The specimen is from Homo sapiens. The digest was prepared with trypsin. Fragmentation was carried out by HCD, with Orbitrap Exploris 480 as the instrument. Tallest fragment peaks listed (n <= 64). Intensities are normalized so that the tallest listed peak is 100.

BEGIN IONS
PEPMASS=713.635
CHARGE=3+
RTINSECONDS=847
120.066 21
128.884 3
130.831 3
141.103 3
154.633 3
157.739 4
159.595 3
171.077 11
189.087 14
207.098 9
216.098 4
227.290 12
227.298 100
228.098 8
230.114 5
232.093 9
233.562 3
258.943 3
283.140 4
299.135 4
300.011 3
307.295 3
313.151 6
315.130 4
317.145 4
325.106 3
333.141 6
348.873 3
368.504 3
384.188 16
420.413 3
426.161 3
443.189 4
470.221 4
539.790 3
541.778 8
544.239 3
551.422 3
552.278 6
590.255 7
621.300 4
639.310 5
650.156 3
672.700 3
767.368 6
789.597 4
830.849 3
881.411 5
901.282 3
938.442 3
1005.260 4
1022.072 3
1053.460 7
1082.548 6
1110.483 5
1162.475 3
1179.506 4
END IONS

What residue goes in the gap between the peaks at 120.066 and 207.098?
The gap is 87.032, which matches serine (S), residue mass 87.032.

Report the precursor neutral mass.
Subtract 1.00728 from the m/z and multiply the result by 3: 2137.883 Da.

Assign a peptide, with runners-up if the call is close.
APNTPASGANGDGSM[+15.9949]SQTQSGST (0.99)

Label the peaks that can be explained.
120.066 [y1 +T]; 207.098 [y2 +S]; 283.140 [b3 +APN]; 384.188 [b4 +T]; 552.278 [b6 +PA]; 639.310 [b7 +S]; 767.368 [b9 +GA]; 881.411 [b10 +N]; 938.442 [b11 +G]; 1053.460 [b12 +D]; 1110.483 [b13 +G]; 189.087 [y2-H2O]; 333.141 [y4-H2O]; 621.300 [b7-H2O]; 1179.506 [b14-H2O]; 141.103 [a2]; 216.098 [internal ASG]; 232.093 [internal SGS]; 299.135 [internal SQT-H2O]; 313.151 [internal PNT]; 317.145 [internal SQT]

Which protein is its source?
Protease 1 (P15636, Achromobacter lyticus), residues 287 to 309.

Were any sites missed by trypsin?
None present.

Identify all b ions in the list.
b3, b4, b6, b7, b9, b10, b11, b12 and b13.